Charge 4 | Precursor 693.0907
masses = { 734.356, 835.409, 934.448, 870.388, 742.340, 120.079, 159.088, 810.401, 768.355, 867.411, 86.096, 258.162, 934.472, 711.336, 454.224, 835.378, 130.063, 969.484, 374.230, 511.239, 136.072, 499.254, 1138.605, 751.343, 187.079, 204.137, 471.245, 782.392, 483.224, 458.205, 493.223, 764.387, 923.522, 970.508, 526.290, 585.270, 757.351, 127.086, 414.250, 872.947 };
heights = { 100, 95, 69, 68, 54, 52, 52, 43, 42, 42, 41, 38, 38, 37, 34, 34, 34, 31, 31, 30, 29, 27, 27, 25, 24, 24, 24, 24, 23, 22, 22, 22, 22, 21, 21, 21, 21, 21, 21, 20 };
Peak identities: 204.137: y2 +GK, 374.230: y4 +GI, 734.356: y8, 835.409: y9 +T, 934.472: y10 +V, 499.254: b5, 742.340: b7 +NE, 870.388: b9 +AG, 969.484: b10 +V, 471.245: y5-18, 970.508: y21-17^2, 258.162: a2, 454.224: PGLGE internal, 86.096: L/I immonium, 159.088: W immonium
Best hit: VWGVGNEAGVGPGLGEWAVVTGSTDGIGK
Match confidence: tentative, 60%
Competing matches: another sequence or form - tentative, 40%
Neutral mass: 2768.334 Da

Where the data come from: The sample comes from Homo sapiens. Sample details: strain: 201B7 induced pluripotent stem cell line (passage 32); material: cell lysate tryptic digest. The proteins were cleaved with trypsin. The instrument in this experiment was TripleTOF 5600.